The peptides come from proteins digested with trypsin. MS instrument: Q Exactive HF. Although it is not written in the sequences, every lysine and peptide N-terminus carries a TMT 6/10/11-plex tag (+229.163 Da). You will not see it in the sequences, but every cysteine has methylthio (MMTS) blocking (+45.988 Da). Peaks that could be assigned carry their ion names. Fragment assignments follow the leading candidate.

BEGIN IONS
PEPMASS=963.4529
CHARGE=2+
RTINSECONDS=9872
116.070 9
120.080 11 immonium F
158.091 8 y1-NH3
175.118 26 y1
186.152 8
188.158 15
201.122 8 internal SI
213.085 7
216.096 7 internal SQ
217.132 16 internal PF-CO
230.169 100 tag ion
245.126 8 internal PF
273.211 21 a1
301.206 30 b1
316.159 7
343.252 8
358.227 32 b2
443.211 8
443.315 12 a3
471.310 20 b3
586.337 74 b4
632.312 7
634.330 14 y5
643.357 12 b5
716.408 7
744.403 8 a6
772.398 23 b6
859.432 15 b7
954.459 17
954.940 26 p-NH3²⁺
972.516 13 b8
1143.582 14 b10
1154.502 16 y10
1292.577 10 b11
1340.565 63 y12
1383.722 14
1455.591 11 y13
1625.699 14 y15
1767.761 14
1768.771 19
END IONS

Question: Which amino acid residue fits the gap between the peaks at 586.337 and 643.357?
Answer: Between the peaks lies a gap of 57.020, matching glycine (G), for which the residue mass is 57.021.

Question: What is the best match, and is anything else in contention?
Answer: AGIDGESIGNCPFSQR
Assignment confidence: confident, 99%

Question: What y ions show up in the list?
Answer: y1, y5, y10, y12, y13 and y15.